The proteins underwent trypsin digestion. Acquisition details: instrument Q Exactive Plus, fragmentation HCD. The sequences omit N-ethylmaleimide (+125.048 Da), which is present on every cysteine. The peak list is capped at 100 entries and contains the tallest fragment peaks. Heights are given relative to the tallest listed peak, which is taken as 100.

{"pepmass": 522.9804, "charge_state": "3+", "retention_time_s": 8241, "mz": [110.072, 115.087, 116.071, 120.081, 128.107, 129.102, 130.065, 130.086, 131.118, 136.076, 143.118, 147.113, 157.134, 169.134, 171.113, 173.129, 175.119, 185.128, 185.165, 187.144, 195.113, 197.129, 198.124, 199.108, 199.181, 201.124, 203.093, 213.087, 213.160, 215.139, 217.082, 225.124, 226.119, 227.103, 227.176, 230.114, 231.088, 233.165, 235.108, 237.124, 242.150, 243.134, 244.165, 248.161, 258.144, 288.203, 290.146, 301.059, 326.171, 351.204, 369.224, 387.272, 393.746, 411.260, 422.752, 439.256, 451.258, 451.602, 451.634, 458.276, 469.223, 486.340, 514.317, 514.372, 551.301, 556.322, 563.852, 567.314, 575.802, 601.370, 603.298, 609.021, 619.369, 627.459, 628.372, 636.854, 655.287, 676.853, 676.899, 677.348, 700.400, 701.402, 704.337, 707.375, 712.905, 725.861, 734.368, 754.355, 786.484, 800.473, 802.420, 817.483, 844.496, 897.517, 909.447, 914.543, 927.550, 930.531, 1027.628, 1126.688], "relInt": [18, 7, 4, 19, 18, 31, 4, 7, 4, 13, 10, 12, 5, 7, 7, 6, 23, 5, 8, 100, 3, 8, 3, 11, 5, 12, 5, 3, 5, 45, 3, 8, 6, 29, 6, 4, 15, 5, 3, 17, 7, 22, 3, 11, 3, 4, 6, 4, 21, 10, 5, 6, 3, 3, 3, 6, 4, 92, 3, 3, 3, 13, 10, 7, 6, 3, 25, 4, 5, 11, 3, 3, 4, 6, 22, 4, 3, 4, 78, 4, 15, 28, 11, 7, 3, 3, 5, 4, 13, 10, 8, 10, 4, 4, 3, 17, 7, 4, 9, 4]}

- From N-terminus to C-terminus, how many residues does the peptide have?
  The peptide has 14 residues.

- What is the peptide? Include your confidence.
  TIPEVLQGKDVLVR
ID confidence: high

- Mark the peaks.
  a2: 187.144
y12+++: 451.602
y12++: 676.899
b2: 215.139
y10++: 563.852
y1: 175.119
y11++: 628.372
internal PEV: 326.171
y8: 914.543
y7: 786.484
y4: 486.340
y5: 601.370
y9++: 514.317
y9: 1027.628
b2-H2O: 197.129
internal IPEV: 439.256
y3: 387.272
y10: 1126.688
internal PEVLQ: 567.314
y8-NH3: 897.517
y11-H2O++: 619.369
y7++: 393.746